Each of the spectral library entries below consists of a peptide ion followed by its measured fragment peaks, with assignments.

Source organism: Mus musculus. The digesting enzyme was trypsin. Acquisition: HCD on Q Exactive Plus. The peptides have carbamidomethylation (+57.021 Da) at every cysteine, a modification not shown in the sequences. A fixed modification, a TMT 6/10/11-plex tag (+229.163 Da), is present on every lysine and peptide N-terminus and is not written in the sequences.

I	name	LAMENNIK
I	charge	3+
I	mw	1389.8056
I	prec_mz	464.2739
mass  Height  Ion
376.274  100  y1
414.290  59  b2
230.169  43  tag ion
545.330  26  b3
343.253  23  b1
489.358  17  y2
674.372  16  b4
788.413  12  b5
102.055  9  imm(E)
104.053  8  imm(M)
315.258  7  a1
586.411  6
386.259  5
375.271  5
323.097  5
517.336  5  a3
386.295  5  a2
902.457  5  b6
248.179  5
885.430  5  b6-NH3
330.233  4
257.149  4
391.160  4
285.144  4
226.081  4
603.400  3  y3
646.379  3  a4
812.432  3
110.071  3
473.327  3
331.253  3
521.326  3
184.071  3
200.139  2
553.870  2
700.414  2  y4-NH3
261.198  2
472.337  2
195.039  2
586.371  2  y3-NH3
212.066  2
760.418  2  a5
136.075  2
280.128  2
683.389  2
499.342  2
183.148  2
229.092  2  int. NN
359.248  2  y1-NH3
166.086  2
211.144  2
857.435  2
581.484  1
173.149  1
313.243  1
330.269  1
794.423  1
874.459  1  a6
176.159  1
175.156  1
120.081  1
188.159  1
186.152  1
//
Assignment confidence: secure, 99%

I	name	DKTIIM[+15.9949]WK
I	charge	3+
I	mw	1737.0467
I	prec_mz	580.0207
mass  Height  Ion
558.688  100  precursor-CH4SO^3+
230.169  48  tag ion
110.071  43
759.467  35
444.798  30
458.795  28  b4^2+
501.340  22
402.253  22  b3^2+
645.389  21  y3-CH4SO
376.274  20  y1
758.965  20
758.470  17  y4-CH4SO
515.339  15  b5^2+
248.180  15
388.256  11
562.353  11  y2
457.295  9
558.354  9
344.212  9
345.196  9  b1
556.856  8
136.075  8
175.118  8
273.211  8
550.336  7
622.888  7
570.379  7
120.081  7
478.794  6
553.271  5
380.241  5
701.341  5
188.159  5
641.375  5
500.815  5
514.812  4
791.464  4
176.159  4
700.339  4
900.539  4
159.091  4  imm(W)
665.435  4
477.322  4
575.346  4
520.262  4
582.335  4
546.817  3
722.947  3
916.582  3  b4
838.398  3
351.729  3  b2^2+
337.733  3
301.243  3
317.201  3  a1
790.965  3
899.532  3
158.092  3
429.301  3
422.784  3
292.193  3
436.783  3
1029.662  3  b5
531.331  3
424.756  3
//
Assignment confidence: secure, 99%

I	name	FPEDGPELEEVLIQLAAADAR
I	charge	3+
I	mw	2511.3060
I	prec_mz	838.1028
mass  Height  Ion
246.156  100  y2
1001.475  41  b7
175.119  29  y1
230.170  28  tag ion
718.359  24  b4
775.381  24  b5
574.293  23  y6
243.133  21  int. EL
377.238  21  b1
110.071  21
259.092  20  int. EE
227.102  18  int. PE
928.517  18  y9
376.275  18
503.256  17  y5
687.377  17  y7
120.081  17  imm(F)
815.435  16  y8
501.242  15
558.285  13
1373.647  13
242.149  12  int. IQ
102.055  11  imm(E)
136.076  11
557.783  11
241.081  10  int. EE-H2O
158.092  10  y1-NH3
603.333  10  b3
1115.564  9  b8 isotope
1042.607  9  y10 isotope
847.475  9
427.715  9
372.176  9  int. ELE
361.182  9  y3
1041.604  9  y10
229.129  8  y2-NH3
492.236  8
1114.560  8  b8
622.806  8
201.123  7  int. EV-CO
199.180  7
1372.644  7  b10
432.220  6  y4
229.118  6  int. EV
284.124  6  int. GPE
263.191  6
258.108  6  int. AAD
1244.605  6
215.138  6  int. EL-CO
355.233  6  int. LIQ
413.718  5
798.410  5  y8-NH3
622.304  5
700.404  5
748.406  5
349.243  5  a1
183.112  5
116.071  5
248.180  5
197.128  5
984.464  4
436.720  4
199.107  4  int. PE-CO
187.071  4  int. AD
//
Assignment confidence: secure, 99%